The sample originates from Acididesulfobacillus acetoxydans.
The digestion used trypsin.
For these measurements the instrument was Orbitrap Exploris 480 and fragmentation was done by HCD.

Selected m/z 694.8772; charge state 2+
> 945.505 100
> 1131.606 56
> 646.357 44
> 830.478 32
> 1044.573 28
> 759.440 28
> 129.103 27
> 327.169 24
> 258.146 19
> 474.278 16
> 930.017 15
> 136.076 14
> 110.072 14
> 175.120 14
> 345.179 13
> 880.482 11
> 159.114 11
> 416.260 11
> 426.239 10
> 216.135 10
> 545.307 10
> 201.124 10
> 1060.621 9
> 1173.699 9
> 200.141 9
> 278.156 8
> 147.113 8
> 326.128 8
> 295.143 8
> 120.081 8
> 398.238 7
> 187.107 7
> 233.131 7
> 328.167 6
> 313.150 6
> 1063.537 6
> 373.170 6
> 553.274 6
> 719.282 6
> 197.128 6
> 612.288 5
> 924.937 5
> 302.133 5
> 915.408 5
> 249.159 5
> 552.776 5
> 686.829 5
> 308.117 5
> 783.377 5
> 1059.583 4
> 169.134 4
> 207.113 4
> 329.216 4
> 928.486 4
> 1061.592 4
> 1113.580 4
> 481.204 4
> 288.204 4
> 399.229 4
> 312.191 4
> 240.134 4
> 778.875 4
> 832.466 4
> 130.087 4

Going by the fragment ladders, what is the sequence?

The precursor sits at m/z 694.8772 with charge 2+, so the neutral mass is 1387.740 Da.

For the y series, read from the C-terminus and start from water plus a proton (19.018):
y1 175.120: +156.102 = R
y2 288.204: +113.084 = L/I
y3 416.260: +128.056 = Q
y4 545.307: +129.047 = E
y5 646.357: +101.050 = T
y6 759.440: +113.083 = L/I
y7 830.478: +71.038 = A
y8 945.505: +115.027 = D
y9 1044.573: +99.068 = V
y10 1131.606: +87.033 = S
Spacing between the final y ion and MH+: 257.14 = a mass that would fit E + K, or R + T

From a start of one proton (1.007), the b ions read from the N-terminal end:
b 258.146: +257.139 = a mass that would fit E + K, or R + T
b 345.179: +87.033 = S

Reading, N- to C-terminus: [gap 257.139]SVDALTEQLR (unresolved stretches are given as masses). Any L could be I.

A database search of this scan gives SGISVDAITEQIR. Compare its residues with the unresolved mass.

257.139 = SGI (calculated 257.138)
The peptide's calculated mass is 1387.731 Da.

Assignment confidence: very high
Interpreted peaks:
- 945.51: y8
- 1131.61: y10
- 646.36: y5
- 830.48: y7
- 1044.57: y9
- 759.44: y6
- 327.17: b4-H2O
- 258.15: b3
- 175.12: y1
- 345.18: b4
- 159.11: SV-CO internal
- 416.26: y3
- 426.24: b5-H2O
- 545.31: y4
- 201.12: IS internal
- 187.11: SV internal
- 928.49: y8-NH3
- 288.20: y2
- 399.23: VDAI internal
- 240.13: b3-H2O